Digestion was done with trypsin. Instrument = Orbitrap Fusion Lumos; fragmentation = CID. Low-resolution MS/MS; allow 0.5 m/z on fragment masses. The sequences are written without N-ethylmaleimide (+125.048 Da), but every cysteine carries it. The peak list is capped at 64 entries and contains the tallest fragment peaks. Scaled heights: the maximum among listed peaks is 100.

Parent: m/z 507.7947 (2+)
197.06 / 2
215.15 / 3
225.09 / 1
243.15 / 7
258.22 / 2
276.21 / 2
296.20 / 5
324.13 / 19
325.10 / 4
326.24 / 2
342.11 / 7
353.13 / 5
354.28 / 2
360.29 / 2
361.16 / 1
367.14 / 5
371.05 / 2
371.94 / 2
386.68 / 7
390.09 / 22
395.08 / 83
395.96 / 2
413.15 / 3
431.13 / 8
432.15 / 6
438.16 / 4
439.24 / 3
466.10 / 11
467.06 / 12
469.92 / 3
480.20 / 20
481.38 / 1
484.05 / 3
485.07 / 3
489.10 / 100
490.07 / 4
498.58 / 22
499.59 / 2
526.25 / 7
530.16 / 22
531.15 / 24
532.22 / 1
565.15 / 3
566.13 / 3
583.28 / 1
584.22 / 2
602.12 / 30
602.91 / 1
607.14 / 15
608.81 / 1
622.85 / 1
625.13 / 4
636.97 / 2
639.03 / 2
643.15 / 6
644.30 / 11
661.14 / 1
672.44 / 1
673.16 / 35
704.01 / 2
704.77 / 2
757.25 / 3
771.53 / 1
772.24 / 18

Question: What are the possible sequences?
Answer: ELVAIVNEK
Confidence in the match: confident

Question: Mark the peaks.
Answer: 390.09: y3, 489.10: y4, 602.12: y5, 673.16: y6, 772.24: y7, 243.15: b2, 342.11: b3, 413.15: b4, 526.25: b5, 625.13: b6, 584.22: y5-18, 324.13: b3-18, 395.08: b4-18, 607.14: b6-18, 215.15: a2, 498.58: parent-18^2, 395.96: b4-18 13C, 490.07: y4 13C

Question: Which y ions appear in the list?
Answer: y3, y4, y5, y6 and y7.

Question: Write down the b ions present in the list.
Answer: b2, b3, b4, b5 and b6.